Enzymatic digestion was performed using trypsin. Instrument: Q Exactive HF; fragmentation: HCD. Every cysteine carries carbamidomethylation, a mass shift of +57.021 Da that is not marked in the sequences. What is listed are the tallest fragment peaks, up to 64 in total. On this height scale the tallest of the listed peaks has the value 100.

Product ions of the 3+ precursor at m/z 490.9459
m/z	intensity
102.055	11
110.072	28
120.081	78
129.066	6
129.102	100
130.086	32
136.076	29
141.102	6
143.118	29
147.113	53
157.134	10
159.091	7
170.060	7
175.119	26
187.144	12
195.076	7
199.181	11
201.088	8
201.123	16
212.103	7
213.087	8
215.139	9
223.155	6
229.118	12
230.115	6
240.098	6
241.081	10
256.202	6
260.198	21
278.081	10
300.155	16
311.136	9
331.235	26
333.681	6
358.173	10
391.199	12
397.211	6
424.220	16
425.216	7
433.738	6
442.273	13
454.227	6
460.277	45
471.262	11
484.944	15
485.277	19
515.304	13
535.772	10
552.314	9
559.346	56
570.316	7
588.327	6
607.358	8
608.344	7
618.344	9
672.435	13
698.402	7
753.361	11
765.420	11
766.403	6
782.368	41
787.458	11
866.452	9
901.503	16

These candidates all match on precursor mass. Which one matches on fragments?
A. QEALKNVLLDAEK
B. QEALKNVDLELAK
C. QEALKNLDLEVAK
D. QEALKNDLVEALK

D, i.e. QEALKNDLVEALK. b and y ion matches: 6 for A, 8 for B, 7 for C and 10 for D.

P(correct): 99%
Peak labels: 147.113 y1, 260.198 y2, 331.235 y3, 460.277 y4, 559.346 y5, 672.435 y6, 787.458 y7, 901.503 y8, 515.304 y9 2+, 607.358 y11 2+, 129.102 y1-H2O, 130.086 y1-NH3, 442.273 y4-H2O, 240.098 b2-H2O, 241.081 b2-NH3, 311.136 b3-H2O, 424.220 b4-H2O, 552.314 b5-H2O, 333.681 b6-H2O 2+, 782.368 b7-NH3, 391.199 b7-H2O 2+, 230.115 a2, 484.944 parent-H2O 3+, 201.088 int EA, 201.123 int DL-CO, 229.118 int DL, 300.155 int VEA, 358.173 int KND, 102.055 immonium E, 485.277 parent-H2O 3+ isotope